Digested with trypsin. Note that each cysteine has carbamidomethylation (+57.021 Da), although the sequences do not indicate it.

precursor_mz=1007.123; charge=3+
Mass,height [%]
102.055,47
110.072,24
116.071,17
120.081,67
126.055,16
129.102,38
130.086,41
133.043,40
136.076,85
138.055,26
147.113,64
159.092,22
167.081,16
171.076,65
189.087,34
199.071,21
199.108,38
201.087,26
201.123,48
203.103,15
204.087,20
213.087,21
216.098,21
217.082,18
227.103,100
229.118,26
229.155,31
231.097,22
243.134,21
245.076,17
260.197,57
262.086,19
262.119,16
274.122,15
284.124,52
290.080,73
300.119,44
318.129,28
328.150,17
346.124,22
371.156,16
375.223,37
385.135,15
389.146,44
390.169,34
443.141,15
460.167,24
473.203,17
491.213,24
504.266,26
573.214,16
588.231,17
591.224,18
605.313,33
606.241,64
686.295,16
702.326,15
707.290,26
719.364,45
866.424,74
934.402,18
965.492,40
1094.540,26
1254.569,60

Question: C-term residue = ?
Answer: Lysine, i.e. K.

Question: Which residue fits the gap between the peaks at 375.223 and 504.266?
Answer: Gap: 129.043 | Match: glutamate (E) | Residue mass: 129.043

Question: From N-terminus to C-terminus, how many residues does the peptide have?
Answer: Length: 26 residues.

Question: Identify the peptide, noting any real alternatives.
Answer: STEASDLETPEYTDLICEVFNTEDLK (very high)

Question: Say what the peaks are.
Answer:
y1 147.113
y2 260.197
y3 375.223
y4 504.266
y5 605.313
y7 866.424
y8 965.492
y9 1094.540
y10 1254.569
b2 189.087
b3 318.129
b6 591.224
b9 934.402
y1-H2O 129.102
y1-NH3 130.086
y6-NH3 702.326
b2-H2O 171.076
b3-H2O 300.119
b4-H2O 371.156
b6-H2O 573.214
b7-H2O 686.295
internal TD-H2O 199.071
internal TP 199.108
internal EA 201.087
internal DL-CO 201.123
internal TE-CO 203.103
internal TE-H2O 213.087
internal NT 216.098
internal TD 217.082
internal PE 227.103
internal DL 229.118
internal TE 231.097
internal LE 243.134
internal ED 245.076
internal CE-CO 262.086
internal FN 262.119
internal IC 274.122
internal CE 290.080
internal ETP 328.150
internal TED 346.124
internal CEV 389.146
internal PEY 390.169
internal NTED 460.167
internal TPEY 491.213
internal PEYTD 606.241
imm. E 102.055
imm. F 120.081
imm. C(cam) 133.043
imm. Y 136.076

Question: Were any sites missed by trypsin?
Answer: No missed cleavages.